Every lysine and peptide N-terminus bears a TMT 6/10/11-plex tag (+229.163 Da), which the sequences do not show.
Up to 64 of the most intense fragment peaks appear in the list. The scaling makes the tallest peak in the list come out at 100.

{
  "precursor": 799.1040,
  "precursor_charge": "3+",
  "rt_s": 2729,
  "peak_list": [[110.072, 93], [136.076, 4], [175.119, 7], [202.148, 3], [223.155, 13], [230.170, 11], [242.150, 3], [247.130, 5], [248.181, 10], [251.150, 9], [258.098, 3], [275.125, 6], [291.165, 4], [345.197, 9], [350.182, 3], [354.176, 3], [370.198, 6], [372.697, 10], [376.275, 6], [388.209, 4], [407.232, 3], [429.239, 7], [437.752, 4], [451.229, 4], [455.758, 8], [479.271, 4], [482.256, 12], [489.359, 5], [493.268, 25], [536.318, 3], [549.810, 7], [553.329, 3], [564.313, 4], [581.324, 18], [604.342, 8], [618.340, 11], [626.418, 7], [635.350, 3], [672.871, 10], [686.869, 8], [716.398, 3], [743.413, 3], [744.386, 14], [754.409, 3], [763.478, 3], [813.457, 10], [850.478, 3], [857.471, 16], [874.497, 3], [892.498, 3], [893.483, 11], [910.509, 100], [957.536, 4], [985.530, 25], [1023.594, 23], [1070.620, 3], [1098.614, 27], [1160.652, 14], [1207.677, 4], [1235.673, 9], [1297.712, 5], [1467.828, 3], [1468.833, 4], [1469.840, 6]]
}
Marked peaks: imm. H (110.07), imm. Y (136.08), y1 (175.12), LH-CO internal (223.16), tag ion (230.17), LQ internal (242.15), HH-CO internal (247.13), LH internal (251.15), HH internal (275.13), b3²⁺ (291.17), b1 (345.20), PQQ internal (354.18), b4²⁺ (372.70), LHH internal (388.21), y7²⁺ (407.23), b5²⁺ (429.24), PPQQ internal (451.23), y8²⁺ (455.76), b2 (482.26), b6²⁺ (493.27), b7²⁺ (549.81), a3 (553.33), PPQQL internal (564.31), b3 (581.32), b8²⁺ (618.34), PPQQLA internal (635.35), b9²⁺ (686.87), y6 (716.40), b10²⁺ (743.41), b4 (744.39), y7 (813.46), b5 (857.47), y8-H2O (892.50), y8-NH3 (893.48), y8 (910.51), y16²⁺ (957.54), b6 (985.53), y9 (1023.59), a7 (1070.62), b7 (1098.61), y10 (1160.65), a8 (1207.68), b8 (1235.67), y11 (1297.71)
Rank 1: DHVYLQLHHLPPQQLATR (0.99)
Molecular formula: C106[13C]4H172N31[15N]O28
Error: -9.2 ppm
Protein: Succinate dehydrogenase [ubiquinone] flavoprotein subunit, mitochondrial (SDHA, A0A3Q2LMT8)
Organism: Equus caballus
Observed mass: 2394.290 Da

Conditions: Species sampled: Equus caballus. Recorded for this sample: strain: Warmblood; material: gluteus medius muscle; mixed groups: myofibrillar myopathy and control horses in one TMT10 set; extract: RIPA buffer protein extract, tryptic peptides. Cleavage enzyme: trypsin. MS instrument: Q Exactive HF.